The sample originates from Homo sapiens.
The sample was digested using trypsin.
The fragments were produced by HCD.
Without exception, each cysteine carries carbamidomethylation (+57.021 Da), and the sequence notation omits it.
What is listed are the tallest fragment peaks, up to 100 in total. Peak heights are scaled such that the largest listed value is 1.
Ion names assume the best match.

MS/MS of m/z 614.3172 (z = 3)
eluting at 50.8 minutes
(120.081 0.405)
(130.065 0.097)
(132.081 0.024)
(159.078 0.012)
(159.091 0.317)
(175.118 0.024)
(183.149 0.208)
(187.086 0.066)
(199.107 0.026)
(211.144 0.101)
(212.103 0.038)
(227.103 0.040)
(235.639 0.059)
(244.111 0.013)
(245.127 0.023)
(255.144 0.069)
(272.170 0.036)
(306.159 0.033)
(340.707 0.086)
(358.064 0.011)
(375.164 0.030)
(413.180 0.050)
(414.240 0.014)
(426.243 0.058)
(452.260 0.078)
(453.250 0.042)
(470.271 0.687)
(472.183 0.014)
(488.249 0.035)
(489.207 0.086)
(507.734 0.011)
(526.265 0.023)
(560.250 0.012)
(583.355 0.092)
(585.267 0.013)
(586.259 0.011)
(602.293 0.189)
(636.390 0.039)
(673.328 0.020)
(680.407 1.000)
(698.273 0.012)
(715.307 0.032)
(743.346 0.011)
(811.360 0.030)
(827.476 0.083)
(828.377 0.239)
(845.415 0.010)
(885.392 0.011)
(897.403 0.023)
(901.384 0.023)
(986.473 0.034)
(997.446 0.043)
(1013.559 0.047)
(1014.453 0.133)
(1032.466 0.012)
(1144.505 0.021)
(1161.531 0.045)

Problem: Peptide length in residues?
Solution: Residue count: 15.

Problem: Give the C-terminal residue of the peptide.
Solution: R (arginine).

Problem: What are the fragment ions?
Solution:
175.118	y1 +R
272.170	y2 +P
470.271	y4 +PT
235.639	y4^2+
583.355	y5 +L
680.407	y6 +P
340.707	y6^2+
827.476	y7 +F
414.240	y7^2+
1013.559	y8 +W
211.144	b2 +LP
488.249	b4 +NY
602.293	b5 +N
1161.531	b9
255.144	y2-17
452.260	y4-18
585.267	b5-17
811.360	b7-17
997.446	b8-17
1144.505	b9-17
183.149	a2
199.107	internal PT
212.103	internal PN
227.103	internal PE
245.127	internal FP
375.164	internal PNY
413.180	internal PEW
489.207	internal PNYN
560.250	internal PEWF
586.259	internal PNYNP
715.307	internal PNYNPE
120.081	immonium F
159.091	immonium W

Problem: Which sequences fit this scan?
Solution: {"LPNYNPEWFPLPTPR": "99%"}

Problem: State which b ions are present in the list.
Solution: b2, b4, b5 and b9.